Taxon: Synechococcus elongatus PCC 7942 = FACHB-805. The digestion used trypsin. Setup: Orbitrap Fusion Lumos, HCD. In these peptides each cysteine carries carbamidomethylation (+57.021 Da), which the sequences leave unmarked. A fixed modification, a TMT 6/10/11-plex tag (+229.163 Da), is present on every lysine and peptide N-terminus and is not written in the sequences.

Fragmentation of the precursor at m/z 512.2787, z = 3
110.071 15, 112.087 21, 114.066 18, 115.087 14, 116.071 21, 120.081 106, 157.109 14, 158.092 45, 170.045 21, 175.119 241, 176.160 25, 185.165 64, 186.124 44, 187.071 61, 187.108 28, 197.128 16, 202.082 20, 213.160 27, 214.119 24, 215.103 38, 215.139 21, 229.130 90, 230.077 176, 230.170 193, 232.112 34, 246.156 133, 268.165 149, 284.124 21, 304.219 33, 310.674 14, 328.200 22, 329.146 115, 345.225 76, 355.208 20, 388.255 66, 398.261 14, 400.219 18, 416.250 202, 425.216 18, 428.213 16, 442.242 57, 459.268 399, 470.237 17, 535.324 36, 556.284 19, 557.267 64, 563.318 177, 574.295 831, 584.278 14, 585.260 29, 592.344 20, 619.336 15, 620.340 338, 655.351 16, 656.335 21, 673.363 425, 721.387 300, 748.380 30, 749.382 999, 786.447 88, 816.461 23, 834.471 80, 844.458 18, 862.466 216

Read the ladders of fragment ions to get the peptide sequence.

The precursor at m/z 512.2787 with charge 3+ has a neutral mass of 1533.814 Da.

Here is the y series, read from the C-terminus and starting from water plus a proton (19.018):
y1 175.119: +156.101 = R
y2 246.156: +71.037 = A
y3 345.225: +99.069 = V
y4 459.268: +114.043 = N
y5 574.295: +115.027 = D
y6 673.363: +99.068 = V
y7 786.447: +113.084 = L/I
MH+ minus the last y ion: 748.37 = an unassigned stretch

From a start of one proton (1.007), the b ions read from the N-terminal end:
b1 416.250: +415.243 = W with the terminal +229.16
b2 563.318: +147.068 = F
b3 620.340: +57.022 = G
b4 749.382: +129.042 = E
b5 862.466: +113.084 = L/I

The assignment is WFGELVDNVAR, and calculation gives its mass as 1533.814 Da. The steps do not tell L from I, so the letters chosen there are not shown by the ladders.

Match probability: 0.99
Assignments: y1 175.119; y2 246.156; y3 345.225; y4 459.268; y5 574.295; y6 673.363; y7 786.447; b1 416.250; b2 563.318; b3 620.340; b4 749.382; b5 862.466; y1-H2O 157.109; y1-NH3 158.092; y2-NH3 229.130; y3-NH3 328.200; y4-NH3 442.242; y5-H2O 556.284; y5-NH3 557.267; y6-H2O 655.351; y6-NH3 656.335; b5-H2O 844.458; a1 388.255; a2 535.324; a3 592.344; a4 721.387; a5 834.471; int(LV-CO) 185.165; int(NV-CO) 186.124; int(GE) 187.071; int(VD-CO) 187.108; int(DN-CO) 202.082; int(LV) 213.160; int(NV) 214.119; int(VD) 215.103; int(DN) 230.077; int(VDN) 329.146; int(VDNV) 428.213; immonium R-NH3 112.087; immonium F 120.081; tag ion 230.170